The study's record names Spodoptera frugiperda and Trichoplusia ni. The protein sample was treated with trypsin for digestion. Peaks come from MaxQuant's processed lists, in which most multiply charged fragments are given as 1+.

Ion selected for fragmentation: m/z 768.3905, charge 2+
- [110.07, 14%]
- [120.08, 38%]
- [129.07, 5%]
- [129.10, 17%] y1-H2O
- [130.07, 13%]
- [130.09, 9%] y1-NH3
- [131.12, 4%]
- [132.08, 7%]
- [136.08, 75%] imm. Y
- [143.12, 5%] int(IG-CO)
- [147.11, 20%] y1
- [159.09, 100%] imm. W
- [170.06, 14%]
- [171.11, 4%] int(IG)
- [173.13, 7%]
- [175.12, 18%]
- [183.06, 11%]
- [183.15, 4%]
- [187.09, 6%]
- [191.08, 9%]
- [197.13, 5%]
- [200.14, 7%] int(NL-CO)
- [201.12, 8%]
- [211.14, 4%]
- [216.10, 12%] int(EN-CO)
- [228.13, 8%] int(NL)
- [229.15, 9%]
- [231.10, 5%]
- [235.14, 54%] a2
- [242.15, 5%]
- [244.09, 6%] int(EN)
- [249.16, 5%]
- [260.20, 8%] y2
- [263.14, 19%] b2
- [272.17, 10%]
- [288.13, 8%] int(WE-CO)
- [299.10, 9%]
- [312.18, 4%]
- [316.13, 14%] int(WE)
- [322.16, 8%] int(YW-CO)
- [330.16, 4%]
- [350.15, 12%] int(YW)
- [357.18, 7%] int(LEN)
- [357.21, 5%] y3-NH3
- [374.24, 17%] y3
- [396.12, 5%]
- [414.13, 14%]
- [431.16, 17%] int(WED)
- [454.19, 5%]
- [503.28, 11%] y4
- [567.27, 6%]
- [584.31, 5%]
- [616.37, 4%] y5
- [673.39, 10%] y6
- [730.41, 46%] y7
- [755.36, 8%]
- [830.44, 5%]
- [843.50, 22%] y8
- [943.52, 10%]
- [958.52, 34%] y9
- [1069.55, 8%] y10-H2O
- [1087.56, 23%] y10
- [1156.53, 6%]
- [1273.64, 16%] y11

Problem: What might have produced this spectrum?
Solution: VYWEDIGGLENLK [99%]

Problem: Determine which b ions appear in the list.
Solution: b2.

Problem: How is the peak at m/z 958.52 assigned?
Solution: The peak at m/z 958.52 comes from y9, that is, the last 9 residues (DIGGLENLK), charge 1+.